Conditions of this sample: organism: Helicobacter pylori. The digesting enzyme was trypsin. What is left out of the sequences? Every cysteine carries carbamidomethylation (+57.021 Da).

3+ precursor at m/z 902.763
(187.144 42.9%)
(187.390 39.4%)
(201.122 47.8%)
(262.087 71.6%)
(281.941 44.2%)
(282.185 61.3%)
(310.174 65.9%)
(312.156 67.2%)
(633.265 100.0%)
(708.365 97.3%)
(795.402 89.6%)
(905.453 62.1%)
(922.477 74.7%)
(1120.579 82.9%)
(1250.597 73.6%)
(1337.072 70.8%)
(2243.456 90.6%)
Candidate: NM[+15.9949]SGNLPETINIYGYEVSGNVQYK
Estimated probability: 60%
Close rivals: none of these (40%)
Neutral mass: 2705.267 Da
Ions assigned:
(187.144 42.9%) [unknown]
(187.390 39.4%) [unknown]
(201.122 47.8%) [unknown]
(262.087 71.6%) [b2]
(281.941 44.2%) [unknown]
(282.185 61.3%) [unknown]
(310.174 65.9%) [y2]
(312.156 67.2%) [unknown]
(633.265 100.0%) [b6]
(708.365 97.3%) [y6]
(795.402 89.6%) [y7]
(905.453 62.1%) [unknown]
(922.477 74.7%) [unknown]
(1120.579 82.9%) [unknown]
(1250.597 73.6%) [unknown]
(1337.072 70.8%) [unknown]
(2243.456 90.6%) [unknown]